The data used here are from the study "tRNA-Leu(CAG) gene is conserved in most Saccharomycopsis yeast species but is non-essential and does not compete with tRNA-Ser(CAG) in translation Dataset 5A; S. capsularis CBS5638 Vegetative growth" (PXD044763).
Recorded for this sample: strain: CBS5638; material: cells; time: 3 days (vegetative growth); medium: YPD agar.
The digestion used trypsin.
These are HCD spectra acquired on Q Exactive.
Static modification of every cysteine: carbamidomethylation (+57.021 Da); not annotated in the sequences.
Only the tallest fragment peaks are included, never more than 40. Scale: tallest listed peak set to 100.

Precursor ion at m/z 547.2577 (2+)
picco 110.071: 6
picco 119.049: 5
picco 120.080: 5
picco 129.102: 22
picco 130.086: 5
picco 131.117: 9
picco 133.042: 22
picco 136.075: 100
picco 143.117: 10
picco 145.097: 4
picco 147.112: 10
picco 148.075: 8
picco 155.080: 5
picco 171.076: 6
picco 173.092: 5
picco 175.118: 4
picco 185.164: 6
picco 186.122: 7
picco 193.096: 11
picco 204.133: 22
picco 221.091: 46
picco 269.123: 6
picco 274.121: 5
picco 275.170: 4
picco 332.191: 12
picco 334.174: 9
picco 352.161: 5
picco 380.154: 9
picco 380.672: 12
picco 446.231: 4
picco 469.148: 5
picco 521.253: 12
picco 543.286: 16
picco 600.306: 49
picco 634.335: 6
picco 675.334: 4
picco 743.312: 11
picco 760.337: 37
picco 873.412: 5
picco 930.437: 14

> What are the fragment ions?
- 147.112: y1
- 204.133: y2
- 275.170: y3
- 332.191: y4
- 446.231: y5
- 543.286: y6
- 600.306: y7
- 760.337: y8
- 380.672: y8++
- 873.412: y9
- 930.437: y10
- 221.091: b2
- 334.174: b3
- 129.102: y1-H2O
- 130.086: y1-NH3
- 186.122: y2-H2O
- 743.312: y8-NH3
- 193.096: a2
- 155.080: int(GP)
- 269.123: int(GPN)
- 274.121: int(LC)
- 133.042: imm(C(cam))
- 136.075: imm(Y)

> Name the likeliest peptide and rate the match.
{"YGLCGPNGAGK": "secure, 99%"}